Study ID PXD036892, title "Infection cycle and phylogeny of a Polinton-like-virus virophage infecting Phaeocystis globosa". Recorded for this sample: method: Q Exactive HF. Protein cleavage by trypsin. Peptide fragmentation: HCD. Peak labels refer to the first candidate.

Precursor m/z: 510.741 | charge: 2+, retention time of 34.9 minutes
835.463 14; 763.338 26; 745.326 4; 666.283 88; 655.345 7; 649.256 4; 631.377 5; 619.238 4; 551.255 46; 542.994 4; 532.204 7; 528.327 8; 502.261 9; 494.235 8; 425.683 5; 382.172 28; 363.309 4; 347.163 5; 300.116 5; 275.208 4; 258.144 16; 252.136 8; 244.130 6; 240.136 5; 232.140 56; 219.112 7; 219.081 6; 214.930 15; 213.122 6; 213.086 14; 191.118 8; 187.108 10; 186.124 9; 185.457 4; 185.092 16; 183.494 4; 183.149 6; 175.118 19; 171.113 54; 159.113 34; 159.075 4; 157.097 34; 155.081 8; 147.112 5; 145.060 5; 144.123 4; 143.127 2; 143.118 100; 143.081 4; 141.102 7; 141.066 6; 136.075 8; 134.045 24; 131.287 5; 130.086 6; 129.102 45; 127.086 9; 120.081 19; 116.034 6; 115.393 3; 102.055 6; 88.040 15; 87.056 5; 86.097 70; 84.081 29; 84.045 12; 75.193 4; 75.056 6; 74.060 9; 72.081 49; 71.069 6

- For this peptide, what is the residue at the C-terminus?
  Arginine, written R.

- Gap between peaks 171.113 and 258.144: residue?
  Taking the difference yields 87.031, in agreement with serine (S), residue mass 87.032.

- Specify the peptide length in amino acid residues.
  It contains 10 residues.

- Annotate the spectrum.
  175.118: y1 +R
232.140: y2 +G
347.163: y3 +D
494.235: y4 +F
551.255: y5 +G
666.283: y6 +N(deam)
763.338: y7 +P
382.172: y7(2+)
425.683: y8(2+) +S
171.113: b2 +GI
258.144: b3 +S
649.256: y6-NH3
745.326: y7-H2O
240.136: b3-H2O
143.118: a2
157.097: SP-CO internal
185.092: SP internal
213.086: PN(deam) internal
300.116: SPN(deam) internal
532.204: PN(deam)GFD internal
86.097: Imm-L/I
88.040: Imm-D
120.081: Imm-F
144.123: a2 M+1

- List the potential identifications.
  GISPN(deam)GFDGR, probability 0.99

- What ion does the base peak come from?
  m/z: 143.118 | Ion: a2 | Description: the first 2 residues (GI), charge 1+, minus CO

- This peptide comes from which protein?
  Ribosomal protein L5 (rpl5, G9FI73, Phaeocystis antarctica), residues 117 to 126; it is shared, with other genes numbering 1.